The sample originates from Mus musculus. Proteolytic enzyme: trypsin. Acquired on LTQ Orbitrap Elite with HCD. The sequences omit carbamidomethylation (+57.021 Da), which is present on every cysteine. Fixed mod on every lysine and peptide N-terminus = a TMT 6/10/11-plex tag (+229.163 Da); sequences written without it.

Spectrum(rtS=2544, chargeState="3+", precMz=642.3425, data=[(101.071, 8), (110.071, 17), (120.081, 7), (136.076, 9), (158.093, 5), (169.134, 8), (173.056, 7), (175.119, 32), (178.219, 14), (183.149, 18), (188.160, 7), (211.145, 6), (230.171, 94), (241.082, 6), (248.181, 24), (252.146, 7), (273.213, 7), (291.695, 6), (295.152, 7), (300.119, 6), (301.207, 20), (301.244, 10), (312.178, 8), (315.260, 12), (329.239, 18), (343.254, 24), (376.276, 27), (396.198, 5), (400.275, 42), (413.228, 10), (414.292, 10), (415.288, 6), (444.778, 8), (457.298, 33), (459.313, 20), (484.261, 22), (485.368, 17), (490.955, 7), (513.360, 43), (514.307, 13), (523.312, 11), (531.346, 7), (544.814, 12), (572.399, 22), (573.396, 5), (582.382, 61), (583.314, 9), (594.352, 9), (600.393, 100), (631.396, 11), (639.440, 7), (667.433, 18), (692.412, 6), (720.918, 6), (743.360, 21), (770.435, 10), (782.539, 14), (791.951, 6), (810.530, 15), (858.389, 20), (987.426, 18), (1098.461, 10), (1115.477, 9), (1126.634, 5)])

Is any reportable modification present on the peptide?
No, nothing to report.

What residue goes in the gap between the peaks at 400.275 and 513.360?
Subtraction gives 113.085, which matches the residue mass of leucine or isoleucine (L/I) (113.084).

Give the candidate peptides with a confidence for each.
LGLSPLQEDCVATHR [near certain, 99%]

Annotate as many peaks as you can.
m/z 600.39: b(4)
m/z 230.17: intact tag
m/z 582.38: b(4)-H2O
m/z 513.36: b(3)
m/z 400.28: b(2)
m/z 175.12: y(1)
m/z 343.25: b(1)
m/z 572.40: a(4)
m/z 484.26: y(4)
m/z 743.36: y(6)
m/z 858.39: y(7)
m/z 987.43: y(8)
m/z 183.15: PL-CO internal
m/z 110.07: imm(H)
m/z 485.37: a(3)
m/z 810.53: b(6)
m/z 782.54: a(6)
m/z 315.26: a(1)
m/z 413.23: y(3)
m/z 1098.46: y(9)-NH3
m/z 1115.48: y(9)
m/z 312.18: y(2)
m/z 101.07: imm(Q)
m/z 295.15: y(2)-NH3
m/z 211.15: PL internal
m/z 396.20: y(3)-NH3
m/z 158.09: y(1)-NH3

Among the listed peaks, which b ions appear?
b1, b2, b3, b4 and b6.